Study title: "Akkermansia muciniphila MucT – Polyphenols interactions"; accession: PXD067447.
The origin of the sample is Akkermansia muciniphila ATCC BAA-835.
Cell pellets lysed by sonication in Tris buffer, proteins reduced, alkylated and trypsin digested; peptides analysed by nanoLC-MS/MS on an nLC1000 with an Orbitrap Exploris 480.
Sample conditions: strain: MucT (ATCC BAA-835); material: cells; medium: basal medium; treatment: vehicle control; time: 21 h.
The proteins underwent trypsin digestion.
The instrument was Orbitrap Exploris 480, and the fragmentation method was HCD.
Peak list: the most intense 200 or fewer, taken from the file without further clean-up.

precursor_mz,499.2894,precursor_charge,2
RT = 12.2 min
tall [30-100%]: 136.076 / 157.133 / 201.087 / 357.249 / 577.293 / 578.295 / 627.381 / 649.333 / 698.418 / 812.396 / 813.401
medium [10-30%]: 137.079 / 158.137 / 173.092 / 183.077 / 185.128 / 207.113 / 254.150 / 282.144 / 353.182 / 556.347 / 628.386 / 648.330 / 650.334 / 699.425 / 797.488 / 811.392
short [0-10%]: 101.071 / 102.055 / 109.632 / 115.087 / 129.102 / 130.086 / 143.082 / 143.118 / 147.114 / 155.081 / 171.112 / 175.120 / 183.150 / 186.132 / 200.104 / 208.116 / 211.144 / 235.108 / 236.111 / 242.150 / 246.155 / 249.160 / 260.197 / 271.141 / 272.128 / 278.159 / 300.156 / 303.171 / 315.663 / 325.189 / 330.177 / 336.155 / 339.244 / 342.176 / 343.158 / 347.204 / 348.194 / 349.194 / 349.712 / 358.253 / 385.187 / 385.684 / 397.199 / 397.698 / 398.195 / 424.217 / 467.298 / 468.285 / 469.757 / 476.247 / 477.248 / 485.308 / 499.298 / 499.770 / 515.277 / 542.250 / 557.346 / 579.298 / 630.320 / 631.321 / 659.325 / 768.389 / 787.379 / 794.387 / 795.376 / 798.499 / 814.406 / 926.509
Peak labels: 147.11 (y1+); 260.20 (y2+); 357.25 (y3+); 485.31 (y4+); 556.35 (y5+); 627.38 (y6+); 698.42 (y7+); 349.71 (y7++); 797.49 (y8+); 201.09 (b2+); 300.16 (b3+); 129.10 (y1-H2O+); 130.09 (y1-NH3+); 467.30 (y4-H2O+); 468.29 (y4-NH3+); 183.08 (b2-H2O+); 282.14 (b3-H2O+); 353.18 (b4-H2O+); 424.22 (b5-H2O+); 102.06 (a1+); 173.09 (a2+); 242.15 (int. AVA); 271.14 (int. AAQ); 342.18 (int. AAAQ); 101.07 (imm Q); 358.25 (y3+ isotope); 557.35 (y5+ isotope); 628.39 (y6+ isotope); 699.43 (y7+ isotope)
Interpretation: EAVAAAQPLK
Confidence: 0.99
Modified residues: none
Intensity explained: 39%
Backbone bonds with an ion: 8 of 9
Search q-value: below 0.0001
Source protein: Thioredoxin domain (Amuc_1841, B2UN47)
Organism: Akkermansia muciniphila
Neutral mass: 996.564 Da
Order not fixed by the main ion series: E1-A2
Probable second peptide in the scan: AIYATETAR/2 at m/z 498.26, with 175.12 (y1+); 185.13 (b2+); 246.16 (y2+); 347.20 (y3+); 348.19 (b3+); 476.25 (y4+); 577.29 (y5+); 648.33 (y6+); 811.39 (y7+)